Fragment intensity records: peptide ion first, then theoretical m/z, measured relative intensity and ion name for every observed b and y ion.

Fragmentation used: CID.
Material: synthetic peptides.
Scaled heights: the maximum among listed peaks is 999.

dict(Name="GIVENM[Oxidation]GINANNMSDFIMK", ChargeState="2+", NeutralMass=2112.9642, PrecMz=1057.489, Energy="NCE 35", peaks={391.237: (75, "y3"), 399.224: (15, "b4"), 513.267: (24, "b5"), 538.306: (148, "y4"), 550.249: (3, "y9^2"), 653.333: (118, "y5"), 660.302: (98, "b6"), 699.331: (18, "y12^2"), 717.324: (33, "b7"), 740.365: (291, "y6"), 801.360: (50, "y14^2"), 830.408: (144, "b8"), 858.381: (119, "y15^2"), 871.405: (154, "y7"), 922.902: (196, "y16^2"), 944.451: (88, "b9"), 972.437: (220, "y17^2"), 985.448: (199, "y8"), 1015.488: (212, "b10"), 1028.979: (39, "y18^2"), 1099.491: (436, "y9"), 1129.531: (64, "b11"), 1170.528: (322, "y10"), 1243.574: (54, "b12"), 1284.571: (999, "y11"), 1374.614: (105, "b13"), 1397.655: (82, "y12"), 1454.677: (352, "y13"), 1461.646: (33, "b14"), 1576.673: (82, "b15"), 1601.712: (87, "y14"), 1715.755: (59, "y15"), 1723.741: (45, "b16"), 1836.825: (83, "b17"), 1844.798: (13, "y16"), 1967.866: (34, "b18")})

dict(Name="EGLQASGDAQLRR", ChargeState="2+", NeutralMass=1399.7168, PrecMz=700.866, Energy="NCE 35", peaks={300.155: (21, "b3"), 331.220: (33, "y2"), 379.717: (41, "y6^2"), 408.228: (3, "y7^2"), 428.214: (54, "b4"), 444.304: (30, "y3"), 451.744: (29, "y8^2"), 487.262: (144, "y9^2"), 499.251: (43, "b5"), 551.292: (54, "y10^2"), 572.363: (43, "y4"), 586.283: (31, "b6"), 607.834: (148, "y11^2"), 613.810: (23, "b12^2"), 636.344: (837, "y12^2"), 643.305: (999, "b7"), 643.400: (999, "y5"), 758.332: (188, "b8"), 758.427: (188, "y6"), 815.448: (22, "y7"), 829.369: (16, "b9"), 902.480: (22, "y8"), 957.427: (80, "b10"), 973.517: (25, "y9"), 1070.511: (9, "b11"), 1101.576: (3, "y10"), 1214.660: (1, "y11"), 1226.612: (159, "b12"), 1271.682: (11, "y12")})

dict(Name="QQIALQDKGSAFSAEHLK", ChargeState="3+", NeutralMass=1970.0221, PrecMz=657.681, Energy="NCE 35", peaks={199.132: (17, "y3^2"), 257.124: (50, "b2"), 260.197: (82, "y2"), 299.171: (73, "y5^2"), 342.687: (70, "y6^2"), 370.208: (47, "b3"), 397.256: (112, "y3"), 416.222: (237, "y7^2"), 441.246: (47, "b4"), 451.740: (132, "y8^2"), 463.259: (23, "b8^2"), 495.256: (51, "y9^2"), 523.767: (136, "y10^2"), 526.298: (301, "y4"), 535.285: (67, "b10^2"), 554.330: (64, "b5"), 587.814: (343, "y11^2"), 597.336: (389, "y5"), 644.338: (58, "b12^2"), 682.388: (49, "b6"), 684.367: (545, "y6"), 709.357: (631, "y13^2"), 723.373: (46, "b14^2"), 765.899: (483, "y14^2"), 787.894: (5, "b15^2"), 797.415: (46, "b7"), 801.418: (999, "y15^2"), 831.436: (476, "y7"), 856.424: (128, "b16^2"), 857.960: (871, "y16^2"), 902.473: (141, "y8"), 912.966: (86, "b17^2"), 921.989: (93, "y17^2"), 925.510: (12, "b8"), 982.532: (21, "b9"), 989.505: (55, "y9"), 1046.526: (136, "y10"), 1069.564: (8, "b10"), 1140.601: (38, "b11"), 1174.621: (7, "y11"), 1417.707: (2, "y13")})

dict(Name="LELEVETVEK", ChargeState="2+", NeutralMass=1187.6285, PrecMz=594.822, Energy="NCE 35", peaks={243.134: (342, "b2"), 276.155: (18, "y2"), 303.161: (1, "y5^2"), 356.218: (78, "b3"), 375.224: (25, "y3"), 417.216: (5, "y7^2"), 473.758: (133, "y8^2"), 476.271: (107, "y4"), 485.261: (109, "b4"), 538.280: (17, "y9^2"), 584.329: (91, "b5"), 605.314: (199, "y5"), 704.383: (241, "y6"), 713.372: (59, "b6"), 814.419: (14, "b7"), 833.425: (280, "y7"), 913.488: (22, "b8"), 946.509: (999, "y8"), 1042.530: (38, "b9"), 1075.552: (32, "y9")})